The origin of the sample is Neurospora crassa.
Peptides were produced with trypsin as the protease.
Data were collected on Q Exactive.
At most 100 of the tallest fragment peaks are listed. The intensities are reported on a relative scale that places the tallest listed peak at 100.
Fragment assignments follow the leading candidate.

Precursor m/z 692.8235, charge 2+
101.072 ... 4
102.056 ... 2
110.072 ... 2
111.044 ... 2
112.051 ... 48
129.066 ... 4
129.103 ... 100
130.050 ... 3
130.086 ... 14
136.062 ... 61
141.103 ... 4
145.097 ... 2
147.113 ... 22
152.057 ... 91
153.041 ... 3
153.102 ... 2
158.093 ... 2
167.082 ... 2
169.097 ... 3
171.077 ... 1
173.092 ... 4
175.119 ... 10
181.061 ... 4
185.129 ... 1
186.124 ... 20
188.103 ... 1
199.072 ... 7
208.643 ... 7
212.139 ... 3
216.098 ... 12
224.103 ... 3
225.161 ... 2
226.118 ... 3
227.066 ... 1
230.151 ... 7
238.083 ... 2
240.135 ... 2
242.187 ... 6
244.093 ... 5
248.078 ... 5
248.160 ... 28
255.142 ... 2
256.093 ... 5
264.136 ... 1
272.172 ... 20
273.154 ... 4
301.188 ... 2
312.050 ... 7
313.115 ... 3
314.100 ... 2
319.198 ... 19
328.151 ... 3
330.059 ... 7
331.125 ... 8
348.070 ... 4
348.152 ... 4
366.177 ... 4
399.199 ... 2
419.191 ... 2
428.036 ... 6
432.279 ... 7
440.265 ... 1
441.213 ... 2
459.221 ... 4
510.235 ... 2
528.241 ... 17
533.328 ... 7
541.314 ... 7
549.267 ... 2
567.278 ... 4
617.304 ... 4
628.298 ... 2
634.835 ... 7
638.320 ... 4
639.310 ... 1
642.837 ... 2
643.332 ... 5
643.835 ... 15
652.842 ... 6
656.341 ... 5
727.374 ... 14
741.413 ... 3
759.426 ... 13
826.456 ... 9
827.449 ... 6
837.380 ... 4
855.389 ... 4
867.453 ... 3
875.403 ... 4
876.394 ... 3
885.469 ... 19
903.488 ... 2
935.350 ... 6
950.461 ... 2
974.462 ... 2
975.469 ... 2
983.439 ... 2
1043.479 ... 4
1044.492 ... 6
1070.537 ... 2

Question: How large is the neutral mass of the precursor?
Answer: Multiplying (m/z − 1.00728) by 2 gives a neutral mass of 1383.632 Da.

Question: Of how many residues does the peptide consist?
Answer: Residues: 13.

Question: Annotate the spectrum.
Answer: y1 +K (147.113); y2 +T (248.160); y3 +A (319.198); y4 +L (432.279); y5 +T (533.328); y7 +PE (759.426); y9 +GS(ph) (983.439); y12++ +SGK (628.298); b1 +(ac)-S (130.050); b5 (459.221); y1-H2O (129.103); y1-NH3 (130.086); y2-H2O (230.151); y3-H2O (301.188); y7-H2O (741.413); y9-H3PO4 (885.469); b2-H2O (199.072); b3-H2O (256.093); b5-H2O (441.213); b6-H3PO4 (528.241); b9-H3PO4 (855.389); b9-H2O (935.350); a1 (102.056); prec-H3PO4++ (643.835); int. SGK (273.154); int. PET (328.151)

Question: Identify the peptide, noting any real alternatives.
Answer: (ac)-SSGKGS(ph)PETLATK, probability 0.99

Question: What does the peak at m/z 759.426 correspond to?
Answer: You are looking at y7 at m/z 759.426, which corresponds to the last 7 residues (PETLATK), charge 1+.